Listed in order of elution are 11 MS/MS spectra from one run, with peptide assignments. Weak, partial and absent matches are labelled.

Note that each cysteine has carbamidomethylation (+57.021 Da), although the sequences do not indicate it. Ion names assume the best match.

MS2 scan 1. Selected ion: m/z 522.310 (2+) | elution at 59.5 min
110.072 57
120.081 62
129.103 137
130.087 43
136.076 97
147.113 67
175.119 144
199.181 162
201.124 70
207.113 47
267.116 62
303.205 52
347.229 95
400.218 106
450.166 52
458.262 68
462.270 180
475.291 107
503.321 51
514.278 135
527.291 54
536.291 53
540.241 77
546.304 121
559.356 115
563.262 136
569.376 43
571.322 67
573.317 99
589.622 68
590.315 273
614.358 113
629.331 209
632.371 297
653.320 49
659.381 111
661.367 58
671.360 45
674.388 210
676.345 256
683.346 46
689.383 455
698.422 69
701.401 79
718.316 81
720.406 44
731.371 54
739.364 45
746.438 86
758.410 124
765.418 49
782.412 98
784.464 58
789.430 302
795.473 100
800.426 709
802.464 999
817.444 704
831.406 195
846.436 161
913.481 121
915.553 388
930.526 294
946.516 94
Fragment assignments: 147.113 y1, 347.229 y3, 475.291 y4, 590.315 y5, 689.383 y6, 817.444 y7, 930.526 y8, 129.103 y1-H2O, 130.087 y1-NH3, 458.262 y4-NH3, 400.218 y7-H2O 2+, 199.181 a2
Leading candidate: IIQVDQSLK
Certainty: 99%
Runners-up: none close
Monoisotopic mass: 1042.6023 Da | Explained intensity: 26% | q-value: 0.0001 | Source protein: Protein transport protein Sec61 alpha subunit isoform 1, putative (BN1205_017200, B9PHN7) | Species: Toxoplasma gondii

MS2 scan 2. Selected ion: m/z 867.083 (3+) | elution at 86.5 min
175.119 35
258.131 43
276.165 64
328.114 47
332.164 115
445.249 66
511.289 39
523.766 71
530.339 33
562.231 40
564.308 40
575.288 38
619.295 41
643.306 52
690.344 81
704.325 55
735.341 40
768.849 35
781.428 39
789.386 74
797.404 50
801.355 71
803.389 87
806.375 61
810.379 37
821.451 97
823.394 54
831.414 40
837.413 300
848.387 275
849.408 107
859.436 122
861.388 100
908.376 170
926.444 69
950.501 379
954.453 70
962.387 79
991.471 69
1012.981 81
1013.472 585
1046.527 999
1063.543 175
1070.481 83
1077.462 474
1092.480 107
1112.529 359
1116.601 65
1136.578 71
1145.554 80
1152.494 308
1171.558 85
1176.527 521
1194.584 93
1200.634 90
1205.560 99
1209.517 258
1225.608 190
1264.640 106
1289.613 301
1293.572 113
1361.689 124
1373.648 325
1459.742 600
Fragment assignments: 619.295 y5, 690.344 y6, 837.413 y7, 950.501 y8, 1200.634 y10, 1459.742 y12, 1012.981 y17 2+, 1070.481 y18 2+, 332.164 b3, 575.288 b5, 511.289 b5-CH4SO, 562.231 b10-NH3 2+, 328.114 internal DPD
Leading candidate: AIM[Oxidation]KDPDDHTVCHLLFANQTEK
Certainty: 90%
Runners-up: none close
Monoisotopic mass: 2598.2207 Da | Explained intensity: 20% | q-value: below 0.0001 | Source protein: NADH-cytochrome b5 reductase 3 (CYB5R3, P00387) | Species: Homo sapiens

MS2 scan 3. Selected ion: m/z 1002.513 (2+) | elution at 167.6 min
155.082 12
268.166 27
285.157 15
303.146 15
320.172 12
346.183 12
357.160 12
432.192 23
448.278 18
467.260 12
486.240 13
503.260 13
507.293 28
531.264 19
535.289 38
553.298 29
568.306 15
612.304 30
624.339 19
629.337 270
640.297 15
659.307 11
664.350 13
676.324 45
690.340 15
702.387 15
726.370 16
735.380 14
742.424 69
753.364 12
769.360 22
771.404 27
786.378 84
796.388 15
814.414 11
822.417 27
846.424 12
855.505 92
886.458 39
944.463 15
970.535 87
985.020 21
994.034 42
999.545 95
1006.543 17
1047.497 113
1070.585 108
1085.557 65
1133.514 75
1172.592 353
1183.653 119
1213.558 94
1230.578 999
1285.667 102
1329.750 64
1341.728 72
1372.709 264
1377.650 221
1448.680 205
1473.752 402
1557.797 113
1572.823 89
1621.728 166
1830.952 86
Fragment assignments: 346.183 y3, 629.337 y6, 742.424 y7, 855.505 y8, 970.535 y9, 1085.557 y10, 1172.592 y11, 1285.667 y12, 1372.709 y13, 1473.752 y14, 1572.823 y15, 285.157 b3, 432.192 b4, 531.264 b5, 612.304 y6-NH3, 467.260 b5-CH4SO, 568.306 b6-CH4SO, 814.414 b8-H2O
Leading candidate: GVQM[Oxidation]VTSLSDDLLPSVNGR
Certainty: 99%
Runners-up: none close
Monoisotopic mass: 2002.9994 Da | Explained intensity: 37% | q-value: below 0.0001 | Source protein: Putative transmembrane protein (BN1205_097110, B6K8Z6) | Species: Toxoplasma gondii
Probable second peptide in the scan: YRPMQPILALSASESTIK, 2+, precursor 1003.05. Ions: 320.172 b2, 448.278 y4, 664.350 y6, 676.324 b5, 822.417 y8, 886.458 b7, 999.545 b8, 1006.543 y10, 1070.585 b9, 1341.728 b12

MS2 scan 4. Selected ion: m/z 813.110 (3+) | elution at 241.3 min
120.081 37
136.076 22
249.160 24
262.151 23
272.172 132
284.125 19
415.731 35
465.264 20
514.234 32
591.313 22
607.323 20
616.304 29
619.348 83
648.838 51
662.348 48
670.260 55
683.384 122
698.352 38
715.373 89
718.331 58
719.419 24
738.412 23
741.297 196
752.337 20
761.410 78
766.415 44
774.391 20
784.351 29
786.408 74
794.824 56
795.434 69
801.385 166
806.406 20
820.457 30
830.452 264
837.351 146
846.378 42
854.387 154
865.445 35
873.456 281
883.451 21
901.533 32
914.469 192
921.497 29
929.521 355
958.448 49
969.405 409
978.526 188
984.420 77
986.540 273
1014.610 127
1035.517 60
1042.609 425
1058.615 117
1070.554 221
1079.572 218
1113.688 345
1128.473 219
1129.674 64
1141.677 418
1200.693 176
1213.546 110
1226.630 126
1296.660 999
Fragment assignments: 262.151 y2, 514.234 y4, 801.385 y7, 914.469 y8, 1070.554 y10, 1296.660 y12, 648.838 y12 2+, 683.384 b6, 830.452 b7, 415.731 b7 2+, 929.521 b8, 465.264 b8 2+, 1042.609 b9, 1141.677 b10, 784.351 y7-NH3, 795.434 y15-H2O 2+, 1079.572 b20-H2O 2+, 1014.610 a9, 284.125 internal PEG, 120.081 Imm-F
Leading candidate: RVGEIQFVLVPEGVLSTVHDSR
Certainty: 90%
Runners-up: none close
Monoisotopic mass: 2436.3125 Da | Explained intensity: 48% | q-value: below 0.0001
Probable second peptide in the scan: DASHCVAIDPFFTGTTTTLAWK, 3+, precursor 813.73. Ions: 670.260 b6, 741.297 b7, 820.457 y7, 854.387 b8, 969.405 b9, 978.526 y9

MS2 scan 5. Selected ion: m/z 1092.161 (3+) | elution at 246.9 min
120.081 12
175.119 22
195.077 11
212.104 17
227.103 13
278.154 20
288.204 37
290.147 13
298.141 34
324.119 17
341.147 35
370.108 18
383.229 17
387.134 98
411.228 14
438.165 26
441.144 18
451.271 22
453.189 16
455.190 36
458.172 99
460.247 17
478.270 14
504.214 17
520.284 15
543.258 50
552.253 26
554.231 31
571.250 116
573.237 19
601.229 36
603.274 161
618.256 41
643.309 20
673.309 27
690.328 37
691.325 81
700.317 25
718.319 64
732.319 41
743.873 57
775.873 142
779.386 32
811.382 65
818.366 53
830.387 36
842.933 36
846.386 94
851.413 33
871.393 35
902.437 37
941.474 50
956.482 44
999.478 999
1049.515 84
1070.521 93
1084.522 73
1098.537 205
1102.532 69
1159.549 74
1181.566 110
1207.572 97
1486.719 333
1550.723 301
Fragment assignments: 175.119 y1, 290.147 y2, 603.274 y5, 732.319 y6, 902.437 y8, 999.478 y9, 1098.537 y10, 1550.723 y14, 775.873 y14 2+, 811.382 y15 2+, 1084.522 y20 2+, 212.104 b2, 341.147 b3, 455.190 b4, 618.256 b5, 743.873 y14-CH4SO 2+, 779.386 y15-CH4SO 2+, 195.077 b2-NH3, 324.119 b3-NH3, 438.165 b4-NH3, 601.229 b5-NH3, 227.103 internal PE, 504.214 internal PENY, 554.231 internal ENYF, 120.081 Imm-F
Leading candidate: NPENYFQDVEQAAFAPAHM[Oxidation]VPGIEPSEDR
Certainty: 99%
Runners-up: none close
Monoisotopic mass: 3273.4673 Da | Explained intensity: 53% | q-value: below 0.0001 | Source protein: Peroxisomal catalase (Q9XZD5) | Species: Toxoplasma gondii

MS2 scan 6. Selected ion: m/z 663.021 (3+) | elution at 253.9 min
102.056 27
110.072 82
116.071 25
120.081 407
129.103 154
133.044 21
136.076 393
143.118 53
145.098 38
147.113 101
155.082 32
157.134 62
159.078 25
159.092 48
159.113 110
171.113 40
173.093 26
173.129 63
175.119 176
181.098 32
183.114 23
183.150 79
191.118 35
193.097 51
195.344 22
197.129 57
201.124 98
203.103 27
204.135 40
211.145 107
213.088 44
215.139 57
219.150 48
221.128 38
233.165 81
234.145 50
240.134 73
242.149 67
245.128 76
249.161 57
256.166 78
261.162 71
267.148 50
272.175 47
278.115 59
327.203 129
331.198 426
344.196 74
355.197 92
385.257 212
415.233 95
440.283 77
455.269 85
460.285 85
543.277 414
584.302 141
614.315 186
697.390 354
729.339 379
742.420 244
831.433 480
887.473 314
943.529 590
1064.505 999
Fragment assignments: 147.113 y1, 234.145 y2, 331.198 y3, 543.277 y5, 614.315 y6, 729.339 y7, 256.166 b3, 327.203 b4, 440.283 b5, 697.390 b8, 129.103 y1-H2O, 157.134 a2, 143.118 internal LG-CO, 171.113 internal LG, 173.129 internal IS-CO, 183.114 internal IS-H2O, 201.124 internal IS, 213.088 internal PD, 242.149 internal ALG, 102.056 Imm-E, 120.081 Imm-F
Leading candidate: LAAALGAEIISTFDAPDPSK
Certainty: 99%
Runners-up: none close
Monoisotopic mass: 1986.0310 Da | Explained intensity: 37% | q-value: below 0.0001 | Source protein: CCT-beta (BN1205_103530, A0A125YLE5) | Species: Toxoplasma gondii

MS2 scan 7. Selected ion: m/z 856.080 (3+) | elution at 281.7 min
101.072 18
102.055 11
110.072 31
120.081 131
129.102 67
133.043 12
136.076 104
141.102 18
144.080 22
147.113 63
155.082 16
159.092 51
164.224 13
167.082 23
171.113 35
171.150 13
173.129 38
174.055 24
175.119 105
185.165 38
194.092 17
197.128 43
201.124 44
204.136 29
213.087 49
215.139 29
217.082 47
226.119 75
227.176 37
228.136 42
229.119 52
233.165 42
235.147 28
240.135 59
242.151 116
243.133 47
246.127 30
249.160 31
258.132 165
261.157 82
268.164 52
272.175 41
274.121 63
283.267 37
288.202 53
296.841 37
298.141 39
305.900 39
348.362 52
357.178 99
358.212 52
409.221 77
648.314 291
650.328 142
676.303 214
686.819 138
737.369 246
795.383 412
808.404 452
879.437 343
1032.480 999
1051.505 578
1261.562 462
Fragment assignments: 147.113 y1, 204.136 y2, 261.157 y3, 648.314 y7, 795.383 y8, 676.303 b7, 1032.480 b10, 129.102 y1-H2O, 1051.505 y21-H2O 2+, 171.113 internal AV, 173.129 internal SL-CO, 201.124 internal SL, 213.087 internal PD, 215.139 internal LE-CO, 217.082 internal ES, 228.136 internal AVG, 242.151 internal GAL, 243.133 internal LE, 357.178 internal LEN, 102.055 Imm-E, 110.072 Imm-H, 120.081 Imm-F, 133.043 Imm-C(cam)
Leading candidate: HPDPTGALENPESLAELFGCAVGGK
Certainty: 90%
Runners-up: none close
Monoisotopic mass: 2565.2170 Da | Explained intensity: 51% | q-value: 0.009 | Source protein: DNA-directed RNA polymerase subunit (BN1205_104680, V4YU85) | Species: Toxoplasma gondii

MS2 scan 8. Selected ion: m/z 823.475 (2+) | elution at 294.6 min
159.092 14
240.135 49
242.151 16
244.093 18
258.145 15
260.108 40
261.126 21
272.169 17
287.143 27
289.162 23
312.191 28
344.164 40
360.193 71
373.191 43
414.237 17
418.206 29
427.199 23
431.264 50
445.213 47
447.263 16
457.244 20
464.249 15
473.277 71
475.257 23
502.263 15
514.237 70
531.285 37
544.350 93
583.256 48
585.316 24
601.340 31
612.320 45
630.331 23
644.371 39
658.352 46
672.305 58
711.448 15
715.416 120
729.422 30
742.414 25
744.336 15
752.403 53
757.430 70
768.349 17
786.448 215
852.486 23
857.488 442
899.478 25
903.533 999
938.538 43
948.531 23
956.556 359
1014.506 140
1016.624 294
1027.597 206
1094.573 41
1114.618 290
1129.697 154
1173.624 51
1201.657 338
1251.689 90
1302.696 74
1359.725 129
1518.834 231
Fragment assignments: 431.264 y4, 544.350 y5, 903.533 y8, 1016.624 y9, 1129.697 y10, 258.145 b3, 630.331 b6, 414.237 y4-NH3, 786.448 y14-NH3 2+, 240.135 b3-H2O, 612.320 b6-H2O, 360.193 internal PYV, 373.191 internal MQL, 473.277 internal IPYV, 601.340 internal PYVIQ
Leading candidate: GTVMQLIPYVIQGVK
Certainty: 90%
Runners-up: none close
Monoisotopic mass: 1644.9273 Da | Explained intensity: 38% | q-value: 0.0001 | Source protein: Inosine-5'-monophosphate dehydrogenase (Q4VRV8) | Species: Toxoplasma gondii

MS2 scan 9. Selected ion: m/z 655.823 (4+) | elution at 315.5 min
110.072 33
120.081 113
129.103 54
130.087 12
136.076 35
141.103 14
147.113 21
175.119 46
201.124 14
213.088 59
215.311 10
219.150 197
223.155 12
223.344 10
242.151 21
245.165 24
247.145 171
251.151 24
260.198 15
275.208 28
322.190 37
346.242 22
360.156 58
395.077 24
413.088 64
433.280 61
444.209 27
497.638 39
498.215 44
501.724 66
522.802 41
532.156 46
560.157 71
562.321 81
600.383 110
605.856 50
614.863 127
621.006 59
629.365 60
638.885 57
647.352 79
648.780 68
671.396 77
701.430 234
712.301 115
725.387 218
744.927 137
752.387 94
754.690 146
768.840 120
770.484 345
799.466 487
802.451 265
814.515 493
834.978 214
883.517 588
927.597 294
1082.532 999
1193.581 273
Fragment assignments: 147.113 y1, 275.208 y2, 346.242 y3, 433.280 y4, 562.321 y5, 725.387 y6, 1082.532 y9, 247.145 b2, 129.103 y1-H2O, 130.087 y1-NH3, 219.150 a2, 360.156 internal PDF, 110.072 Imm-H, 120.081 Imm-F, 136.076 Imm-Y
Leading candidate: FVIPDFM[Oxidation]SFTSHIDELYESAKK
Certainty: 90%
Runners-up: none close
Monoisotopic mass: 2619.2567 Da | Explained intensity: 29% | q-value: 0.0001 | Source protein: Glutaminase kidney isoform, mitochondrial (GLS, O94925) | Species: Homo sapiens

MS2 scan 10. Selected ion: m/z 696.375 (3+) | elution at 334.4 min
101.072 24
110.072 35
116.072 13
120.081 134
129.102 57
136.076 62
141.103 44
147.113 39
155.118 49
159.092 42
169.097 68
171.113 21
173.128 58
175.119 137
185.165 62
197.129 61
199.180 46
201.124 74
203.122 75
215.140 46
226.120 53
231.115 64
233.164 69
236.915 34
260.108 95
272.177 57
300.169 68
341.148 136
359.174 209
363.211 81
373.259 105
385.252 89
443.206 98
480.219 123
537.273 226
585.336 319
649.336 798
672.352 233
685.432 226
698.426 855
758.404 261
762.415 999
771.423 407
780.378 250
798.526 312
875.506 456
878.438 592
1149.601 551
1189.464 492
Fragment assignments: 175.119 y1, 373.259 y3, 649.336 y5, 762.415 y6, 875.506 y7, 231.115 b2, 359.174 b3, 771.423 b6, 585.336 y5-CH4SO, 203.122 a2, 226.120 internal PAG, 341.148 internal PAGD, 101.072 Imm-Q, 159.092 Imm-W
Leading candidate: VMQLWLPAGDTLLEM[Oxidation]VVR
Certainty: 90%
Runners-up: none close
Monoisotopic mass: 2086.0955 Da | Explained intensity: 41% | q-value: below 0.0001 | Source protein: Elongation factor 2, putative (BN1205_043820, B6KID3) | Species: Toxoplasma gondii

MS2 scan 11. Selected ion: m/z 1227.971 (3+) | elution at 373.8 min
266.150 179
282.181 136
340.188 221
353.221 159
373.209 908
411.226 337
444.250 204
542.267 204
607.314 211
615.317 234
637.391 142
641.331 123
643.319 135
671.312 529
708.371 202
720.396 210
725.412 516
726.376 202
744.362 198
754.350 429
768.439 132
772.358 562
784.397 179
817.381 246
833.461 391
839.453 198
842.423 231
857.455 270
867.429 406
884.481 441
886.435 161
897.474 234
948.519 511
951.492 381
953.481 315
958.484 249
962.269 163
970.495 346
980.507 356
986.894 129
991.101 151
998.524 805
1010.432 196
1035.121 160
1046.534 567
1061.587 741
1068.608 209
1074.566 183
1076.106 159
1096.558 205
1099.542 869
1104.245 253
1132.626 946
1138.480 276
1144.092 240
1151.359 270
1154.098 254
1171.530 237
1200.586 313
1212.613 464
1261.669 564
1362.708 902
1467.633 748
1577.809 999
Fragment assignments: 373.209 y4, 444.250 y5, 725.412 y8, 637.391 b6, 768.439 b7, 897.474 b8, 998.524 b9, 980.507 b9-H2O
Leading candidate: LLPLEAMETPEFLQLQNEISSSLSTGQPIAAPSVA
Certainty: 60%
Runners-up: anything else (prob. 40%)

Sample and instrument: The study covers Homo sapiens and Toxoplasma gondii RH. Digestion protease: trypsin. Measured on Q Exactive HF.